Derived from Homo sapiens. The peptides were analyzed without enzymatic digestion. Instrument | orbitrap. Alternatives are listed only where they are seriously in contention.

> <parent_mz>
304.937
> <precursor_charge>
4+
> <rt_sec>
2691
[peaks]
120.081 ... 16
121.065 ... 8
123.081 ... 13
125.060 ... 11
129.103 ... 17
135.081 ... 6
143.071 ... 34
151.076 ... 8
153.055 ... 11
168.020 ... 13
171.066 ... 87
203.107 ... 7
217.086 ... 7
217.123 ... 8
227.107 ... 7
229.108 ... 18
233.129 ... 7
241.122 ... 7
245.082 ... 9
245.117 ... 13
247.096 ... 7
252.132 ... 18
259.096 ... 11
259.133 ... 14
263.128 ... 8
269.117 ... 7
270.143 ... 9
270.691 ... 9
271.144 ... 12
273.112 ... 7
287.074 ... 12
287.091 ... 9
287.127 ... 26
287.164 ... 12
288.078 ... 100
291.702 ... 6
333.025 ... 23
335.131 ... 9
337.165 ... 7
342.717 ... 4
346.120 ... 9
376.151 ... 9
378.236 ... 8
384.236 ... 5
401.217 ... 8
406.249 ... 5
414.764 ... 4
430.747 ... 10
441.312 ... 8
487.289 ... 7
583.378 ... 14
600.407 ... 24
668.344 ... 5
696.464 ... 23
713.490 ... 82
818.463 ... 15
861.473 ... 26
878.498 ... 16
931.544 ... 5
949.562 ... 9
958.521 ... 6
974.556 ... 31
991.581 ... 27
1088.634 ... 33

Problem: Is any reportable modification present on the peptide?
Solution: None to report.

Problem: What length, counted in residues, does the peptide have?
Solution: 9 residues in total.

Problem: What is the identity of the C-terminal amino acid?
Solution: Leucine or isoleucine (L/I).

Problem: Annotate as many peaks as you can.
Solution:
y4 600.41
y5 713.49
y6++ 414.76
y7 991.58
y8 1088.63
y4-NH3 583.38
y5-NH3 696.46
y6-NH3++ 406.25
y7-NH3 974.56
y7-H2O++ 487.29
internal PYD 376.15

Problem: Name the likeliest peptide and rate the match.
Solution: KPYDLRRRL
Confidence: confident

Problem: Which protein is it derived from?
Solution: NEDD4-like E3 ubiquitin-protein ligase WWP1 (WWP1, Q9H0M0), residues 588 to 596; it is shared, with other genes numbering 1.

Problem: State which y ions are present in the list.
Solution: y4, y5, y6, y7 and y8.